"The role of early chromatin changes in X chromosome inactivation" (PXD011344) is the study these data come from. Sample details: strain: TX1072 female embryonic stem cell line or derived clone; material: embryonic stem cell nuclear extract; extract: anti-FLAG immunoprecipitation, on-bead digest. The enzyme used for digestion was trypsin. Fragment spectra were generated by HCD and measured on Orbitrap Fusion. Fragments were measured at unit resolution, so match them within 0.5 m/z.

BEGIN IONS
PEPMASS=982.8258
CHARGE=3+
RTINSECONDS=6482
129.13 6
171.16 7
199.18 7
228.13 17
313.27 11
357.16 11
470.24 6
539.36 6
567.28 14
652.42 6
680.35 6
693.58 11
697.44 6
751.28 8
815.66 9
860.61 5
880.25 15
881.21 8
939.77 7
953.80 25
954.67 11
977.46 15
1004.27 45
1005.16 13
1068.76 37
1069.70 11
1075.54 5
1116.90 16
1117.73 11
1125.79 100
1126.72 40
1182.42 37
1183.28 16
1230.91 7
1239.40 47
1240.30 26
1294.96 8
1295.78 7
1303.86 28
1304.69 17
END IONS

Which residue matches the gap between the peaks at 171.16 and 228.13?
The match is glycine (G): gap 56.97, residue mass 57.02.

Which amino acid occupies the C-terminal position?
R, that is, arginine.

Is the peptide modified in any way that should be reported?
No, nothing to report.

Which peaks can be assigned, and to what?
693.58 → y12^2
751.28 → y13^2
815.66 → y14^2
880.25 → y15^2
953.80 → y16^2
1004.27 → y17^2
1068.76 → y18^2
1125.79 → y19^2
1182.42 → y20^2
1239.40 → y21^2
1303.86 → y22^2
171.16 → b2
228.13 → b3
470.24 → b5
697.44 → b7
567.28 → b6-NH3
680.35 → b7-NH3
313.27 → a4
1116.90 → y19-H2O^2 or y19-NH3^2

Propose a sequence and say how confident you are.
1. IGGLENLNETFEEDIIQSVLRPSNCR (99%)

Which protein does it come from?
Wings apart-like protein homolog (Wapl, Q65Z40), residues 277 to 302.

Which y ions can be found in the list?
y12, y13, y14, y15, y16, y17, y18, y19, y20, y21 and y22.

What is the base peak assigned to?
The annotation at m/z 1125.79 is y19^2, which stands for the last 19 residues (NETFEEDIIQSVLRPSNCR), charge 2+.

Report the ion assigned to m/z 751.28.
The signal at m/z 751.28 is annotated y13^2: the last 13 residues (DIIQSVLRPSNCR), charge 2+.